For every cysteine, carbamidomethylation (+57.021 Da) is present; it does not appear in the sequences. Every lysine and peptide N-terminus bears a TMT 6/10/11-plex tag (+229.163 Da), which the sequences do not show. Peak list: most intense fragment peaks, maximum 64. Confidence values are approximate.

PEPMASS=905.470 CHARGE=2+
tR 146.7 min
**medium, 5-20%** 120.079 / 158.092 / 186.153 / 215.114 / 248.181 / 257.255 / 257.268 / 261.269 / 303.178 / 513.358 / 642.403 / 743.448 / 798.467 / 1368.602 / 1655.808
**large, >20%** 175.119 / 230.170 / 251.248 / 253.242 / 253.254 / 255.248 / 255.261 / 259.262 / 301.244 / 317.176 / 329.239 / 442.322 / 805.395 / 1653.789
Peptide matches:
1. VLAETFDSSWAAAGR (99%)
Calculated mass: 1808.9260 Da; Backbone bonds with an ion: 8 of 14; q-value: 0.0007; From protein: Uncharacterized protein (MGAL_10B076943, A0A8B6DNQ8); Neutral mass: 1808.925 Da; Stretches of unproven order: F6-D7, S8-A12, A13-G14
Matched peaks: y1 (175.119); y3 (303.178); y8 (805.395); b1 (329.239); b2 (442.322); b3 (513.358); b4 (642.403); b5 (743.448); y1-NH3 (158.092); y2-NH3 (215.114); a1 (301.244); Imm-F (120.079); tag ion (230.170)

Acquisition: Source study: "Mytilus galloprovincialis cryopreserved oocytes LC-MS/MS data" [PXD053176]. Taxon: Mytilus galloprovincialis. Experimental condition: material: oocytes; multiplexed conditions: seawater control, DMSO 1.5 M, ethylene glycol 1.5 M, each cryoprotectant with flash freezing or monitored slow freezing; fraction: 5. Digestion of the proteins employed trypsin. The instrument used was LTQ Orbitrap Elite.